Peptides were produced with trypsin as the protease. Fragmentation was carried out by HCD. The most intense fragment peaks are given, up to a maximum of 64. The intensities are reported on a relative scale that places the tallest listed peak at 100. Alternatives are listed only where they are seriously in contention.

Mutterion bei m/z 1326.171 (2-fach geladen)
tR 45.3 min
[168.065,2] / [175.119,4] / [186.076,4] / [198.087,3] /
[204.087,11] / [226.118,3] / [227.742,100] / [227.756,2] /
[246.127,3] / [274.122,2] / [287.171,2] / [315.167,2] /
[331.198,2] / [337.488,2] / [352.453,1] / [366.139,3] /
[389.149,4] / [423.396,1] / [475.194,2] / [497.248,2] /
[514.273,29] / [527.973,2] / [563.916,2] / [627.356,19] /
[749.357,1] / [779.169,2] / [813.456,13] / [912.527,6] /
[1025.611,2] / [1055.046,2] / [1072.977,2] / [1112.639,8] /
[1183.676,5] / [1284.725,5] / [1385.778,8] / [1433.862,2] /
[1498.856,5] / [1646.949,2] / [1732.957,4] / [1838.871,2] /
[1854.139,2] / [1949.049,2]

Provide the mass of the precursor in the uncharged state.
2650.327 Da [(m/z − 1.00728) × 2].

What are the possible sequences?
- ASGVC(+57.02)IDSESFLTTASIVSVLPQNR	99%

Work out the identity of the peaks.
514.273: y4; 627.356: y5; 813.456: y7; 1385.778: y13; 1112.639: y10; 912.527: y8; 1284.725: y12; 1498.856: y14; 1183.676: y11; 1732.957: y16; 175.119: y1; 389.149: C(+57.02)ID internal; 246.127: C(+57.02)I-CO internal; 198.087: b3-H2O; 226.118: PQ internal; 1838.871: b18; 274.122: C(+57.02)I internal; 1025.611: y9; 475.194: b5; 287.171: a4; 497.248: y4-NH3; 315.167: b4

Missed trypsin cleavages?
No.

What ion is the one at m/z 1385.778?
m/z 1385.778 represents y13, namely the last 13 residues (TTASIVSVLPQNR), charge 1+.

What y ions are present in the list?
y1, y4, y5, y7, y8, y9, y10, y11, y12, y13, y14 and y16.